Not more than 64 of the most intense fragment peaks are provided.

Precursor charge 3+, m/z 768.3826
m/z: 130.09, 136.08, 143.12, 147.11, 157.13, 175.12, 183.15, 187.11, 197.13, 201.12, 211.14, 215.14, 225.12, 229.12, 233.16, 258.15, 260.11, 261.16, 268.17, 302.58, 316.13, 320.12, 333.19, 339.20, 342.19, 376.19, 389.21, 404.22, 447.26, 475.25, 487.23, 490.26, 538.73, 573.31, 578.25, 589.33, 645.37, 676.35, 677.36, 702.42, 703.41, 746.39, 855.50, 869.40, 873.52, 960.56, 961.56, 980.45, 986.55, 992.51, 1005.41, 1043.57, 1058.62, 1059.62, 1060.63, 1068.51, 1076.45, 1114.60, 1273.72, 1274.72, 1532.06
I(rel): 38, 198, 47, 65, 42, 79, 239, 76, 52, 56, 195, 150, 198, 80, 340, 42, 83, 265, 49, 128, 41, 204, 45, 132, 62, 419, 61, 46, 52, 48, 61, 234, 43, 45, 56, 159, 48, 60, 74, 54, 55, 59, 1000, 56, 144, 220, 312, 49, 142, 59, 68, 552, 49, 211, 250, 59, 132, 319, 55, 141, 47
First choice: VC(+57.02)VQGSMGEGALAGMPLQLAGTR - 99%
Cleavages seen: 12 of 22; Species: Cajanus cajan; Residues the ladder does not order: V1-C2, V3-Q4, G5-G10, P16-L17, Q18-L19, G21-T22
Labelled peaks: 175.12 y1 +R | 333.19 y3 +GT | 404.22 y4 +A | 645.37 y6 +QL | 855.50 y8 +PL | 986.55 y9 +M | 1043.57 y10 +G | 1114.60 y11 +A | 260.11 b2 +VC(+57.02) | 487.23 b4 +VQ | 1005.41 b10 | 1076.45 b11 +A | 339.20 internal-PLQ | 342.19 internal-MPL
Further peaks fit a co-eluting peptide: FLDVVSGIIVTNQK (2+, m/z 766.94): 147.11 y1 | 261.16 b2 | 376.19 b3 | 389.21 y3 | 475.25 b4 | 490.26 y4 | 589.33 y5 | 702.42 y6 | 1058.62 y10

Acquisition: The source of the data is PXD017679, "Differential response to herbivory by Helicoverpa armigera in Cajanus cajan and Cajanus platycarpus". Organism of origin: Cajanus cajan. Conditions of this sample: material: leaf. Digestion: trypsin. The instrument in this experiment was Q Exactive HF.